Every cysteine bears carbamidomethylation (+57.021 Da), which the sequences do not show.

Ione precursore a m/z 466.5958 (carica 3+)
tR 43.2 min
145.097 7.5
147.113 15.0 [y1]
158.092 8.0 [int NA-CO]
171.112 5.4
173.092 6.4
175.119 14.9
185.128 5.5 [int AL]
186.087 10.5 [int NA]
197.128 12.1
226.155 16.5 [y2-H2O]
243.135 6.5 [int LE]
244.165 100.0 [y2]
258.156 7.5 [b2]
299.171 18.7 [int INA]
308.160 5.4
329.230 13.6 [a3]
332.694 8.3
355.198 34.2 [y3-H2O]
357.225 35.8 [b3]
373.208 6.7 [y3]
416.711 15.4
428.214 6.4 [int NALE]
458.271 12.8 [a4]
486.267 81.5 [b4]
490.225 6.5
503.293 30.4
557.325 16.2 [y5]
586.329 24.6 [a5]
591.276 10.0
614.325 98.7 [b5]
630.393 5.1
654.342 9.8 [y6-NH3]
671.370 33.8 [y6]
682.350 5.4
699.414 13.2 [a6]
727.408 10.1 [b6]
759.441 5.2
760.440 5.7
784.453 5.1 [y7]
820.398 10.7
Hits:
* RTVEQINALEPK (99%)
Modified residues: none
Formula: C60H104N18O20
Intensity explained: 79%
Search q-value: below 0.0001
Species: Cupriavidus metallidurans
Residues the ladder does not order: R1-T2, A8-L9

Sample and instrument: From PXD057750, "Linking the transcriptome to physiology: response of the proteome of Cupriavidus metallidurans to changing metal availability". The sample analysed here came from Cupriavidus metallidurans CH34. The proteins were cleaved with trypsin. Instrument used: Orbitrap Exploris 480. Fragmentation used: HCD.